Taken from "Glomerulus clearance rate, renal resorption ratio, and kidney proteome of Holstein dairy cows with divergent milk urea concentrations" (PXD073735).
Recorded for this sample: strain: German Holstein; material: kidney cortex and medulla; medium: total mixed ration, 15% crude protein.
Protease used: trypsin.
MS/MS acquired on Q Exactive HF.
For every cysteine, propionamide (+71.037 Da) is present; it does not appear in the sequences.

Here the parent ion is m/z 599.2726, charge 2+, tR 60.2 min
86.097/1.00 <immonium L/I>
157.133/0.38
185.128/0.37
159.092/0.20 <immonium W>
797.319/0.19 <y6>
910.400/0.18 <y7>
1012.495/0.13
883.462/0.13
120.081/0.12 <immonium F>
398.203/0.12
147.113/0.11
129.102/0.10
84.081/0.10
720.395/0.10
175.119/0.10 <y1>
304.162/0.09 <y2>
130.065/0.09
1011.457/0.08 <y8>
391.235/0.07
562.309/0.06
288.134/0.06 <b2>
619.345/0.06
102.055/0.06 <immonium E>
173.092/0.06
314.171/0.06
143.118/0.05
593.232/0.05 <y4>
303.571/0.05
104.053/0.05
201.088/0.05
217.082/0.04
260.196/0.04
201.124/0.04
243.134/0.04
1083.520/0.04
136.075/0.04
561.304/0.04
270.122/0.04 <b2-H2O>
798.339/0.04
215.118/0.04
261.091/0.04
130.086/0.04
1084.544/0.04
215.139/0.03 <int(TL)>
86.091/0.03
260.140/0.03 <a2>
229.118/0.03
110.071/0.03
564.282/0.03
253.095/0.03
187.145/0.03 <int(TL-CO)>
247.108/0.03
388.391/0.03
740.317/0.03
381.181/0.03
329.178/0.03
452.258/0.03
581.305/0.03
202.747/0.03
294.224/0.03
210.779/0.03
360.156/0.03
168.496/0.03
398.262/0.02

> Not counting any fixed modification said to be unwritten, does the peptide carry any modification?
No modification to report.

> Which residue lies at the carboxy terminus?
That is arginine (R).

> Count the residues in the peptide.
It has 9 residues.

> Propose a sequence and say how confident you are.
1. WTLGFCDER - near certain
Probable second peptide in the scan: LAEYTDLMLK [z=2] - y1 147.113, b2 185.128, y2 260.196, b3 314.171, y3 391.235, y5 619.345, y6 720.395, y7 883.462, y8 1012.495